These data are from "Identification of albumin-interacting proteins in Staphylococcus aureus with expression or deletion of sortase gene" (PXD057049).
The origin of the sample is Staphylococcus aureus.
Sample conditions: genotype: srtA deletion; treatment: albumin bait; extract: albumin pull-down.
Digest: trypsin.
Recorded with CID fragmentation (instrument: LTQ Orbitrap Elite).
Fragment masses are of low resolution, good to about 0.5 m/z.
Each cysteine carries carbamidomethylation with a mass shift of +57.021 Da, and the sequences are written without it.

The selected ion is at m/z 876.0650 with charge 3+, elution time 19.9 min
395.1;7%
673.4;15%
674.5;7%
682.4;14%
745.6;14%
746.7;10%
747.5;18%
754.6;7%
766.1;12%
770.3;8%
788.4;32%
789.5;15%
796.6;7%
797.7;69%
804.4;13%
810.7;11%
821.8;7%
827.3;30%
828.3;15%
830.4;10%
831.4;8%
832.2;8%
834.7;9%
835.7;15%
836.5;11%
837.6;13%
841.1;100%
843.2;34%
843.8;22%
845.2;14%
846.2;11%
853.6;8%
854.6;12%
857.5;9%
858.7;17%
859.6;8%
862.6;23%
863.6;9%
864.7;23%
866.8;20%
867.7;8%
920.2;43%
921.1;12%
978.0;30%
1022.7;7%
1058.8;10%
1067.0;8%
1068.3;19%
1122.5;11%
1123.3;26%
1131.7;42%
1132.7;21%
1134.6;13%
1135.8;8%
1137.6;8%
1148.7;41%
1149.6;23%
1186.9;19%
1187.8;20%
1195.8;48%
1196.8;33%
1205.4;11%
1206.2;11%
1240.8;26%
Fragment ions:
- 797.7: y20^3+
- 1195.8: y20^2+
- 920.2: b15^2+
- 1131.7: y19^2+
- 1148.7: b19^2+
- 843.2: y21^3+
- 788.4: y7
- 827.3: b13^2+ or b21^3+
- 1240.8: b21^2+
- 862.6: b14^2+
- 789.5: y7 M+1
- 673.4: y6
- 682.4: b11^2+
- 745.6: y13^2+
- 1134.6: y10
- 1205.4: b20^2+
- 1135.8: y10 M+1
- 1137.6: b9
- 770.3: y7-H2O
- 1022.7: b8
- 674.5: y6 M+1
Peptide: VHKE[+14.0157]CCHGDLLECADDRADLAK
How sure: 60%
Alternatives: VHKECCHGD[+14.0157]LLECADDRADLAK (15%); something unlisted (25%)
Same sequence; the site is what is uncertain.
Measured neutral mass: 2625.173 Da